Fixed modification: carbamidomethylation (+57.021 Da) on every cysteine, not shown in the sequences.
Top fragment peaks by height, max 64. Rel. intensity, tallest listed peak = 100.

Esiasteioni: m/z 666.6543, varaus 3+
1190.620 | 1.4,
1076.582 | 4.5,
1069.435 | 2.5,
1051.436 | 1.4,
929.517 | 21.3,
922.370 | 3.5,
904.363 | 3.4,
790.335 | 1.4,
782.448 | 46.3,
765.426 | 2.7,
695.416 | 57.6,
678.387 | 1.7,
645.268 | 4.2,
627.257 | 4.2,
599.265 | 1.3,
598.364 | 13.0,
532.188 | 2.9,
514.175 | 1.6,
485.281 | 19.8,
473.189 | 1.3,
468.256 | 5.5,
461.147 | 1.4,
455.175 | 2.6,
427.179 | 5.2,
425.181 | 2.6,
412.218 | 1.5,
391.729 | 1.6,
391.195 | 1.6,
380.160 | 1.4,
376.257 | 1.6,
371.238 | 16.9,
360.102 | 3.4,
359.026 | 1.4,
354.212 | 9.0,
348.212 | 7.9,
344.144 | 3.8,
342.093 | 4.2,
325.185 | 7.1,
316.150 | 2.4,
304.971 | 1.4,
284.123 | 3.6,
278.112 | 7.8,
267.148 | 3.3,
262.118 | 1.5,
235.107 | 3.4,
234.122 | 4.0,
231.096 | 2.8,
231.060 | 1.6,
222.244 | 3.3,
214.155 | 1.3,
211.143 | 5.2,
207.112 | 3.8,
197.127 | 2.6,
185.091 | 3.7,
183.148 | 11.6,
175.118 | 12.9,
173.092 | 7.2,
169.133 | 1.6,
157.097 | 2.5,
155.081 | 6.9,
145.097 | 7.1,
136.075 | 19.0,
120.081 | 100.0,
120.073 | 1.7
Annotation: 120.08 imm F, 136.08 imm Y, 145.10 a2, 155.08 b2-H2O, 157.10 int(SP-CO), 169.13 int(PV-CO), 173.09 b2, 175.12 y1, 183.15 int(PL-CO), 185.09 int(SP), 197.13 int(PV), 207.11 int(FS-CO), 211.14 int(PL), 231.06 int(N[+0.9840]D), 231.10 int(TE), 234.12 int(NF-CO), 235.11 int(FS), 262.12 int(NF), 278.11 int(YN), 284.12 b3-H2O, 325.19 int(PLN), 342.09 int(EN[+0.9840]D-H2O), 344.14 int(N[+0.9840]DI), 348.21 y6++, 354.21 y3-NH3, 360.10 int(EN[+0.9840]D), 371.24 y3, 391.20 int(IYN), 391.73 y7++, 412.22 int(SPLN), 425.18 int(YNF), 461.15 int(TEN[+0.9840]D), 468.26 y4-NH3, 473.19 int(EN[+0.9840]DI), 485.28 y4, 514.18 b5-H2O, 532.19 b5, 598.36 y5, 627.26 b6-H2O, 645.27 b6, 678.39 y6-NH3, 695.42 y6, 765.43 y7-NH3, 782.45 y7, 904.36 b8-H2O, 922.37 b8, 929.52 y8, 1051.44 b9-H2O, 1069.44 b9, 1076.58 y9, 1190.62 y10
Putative peptide: ATEN[+0.9840]DIYNFFSPLNPVR
Chance of being right: 98%
Modifications: deamidation on N4
Molecular formula: C91H132N22O29
Monoisotopic mass: 1996.9531 Da
Precursor mass error: -6.0 ppm
Share of listed intensity explained: 94%
Backbone bonds with an ion: 12 of 16

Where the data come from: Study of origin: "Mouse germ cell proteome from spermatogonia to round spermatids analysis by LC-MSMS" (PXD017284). The sample was obtained from Mus musculus. Conditions of this sample: material: male germ cells; fraction: fraction 3. The digest was prepared with trypsin. Fragment spectra were generated by HCD and measured on Q Exactive HF.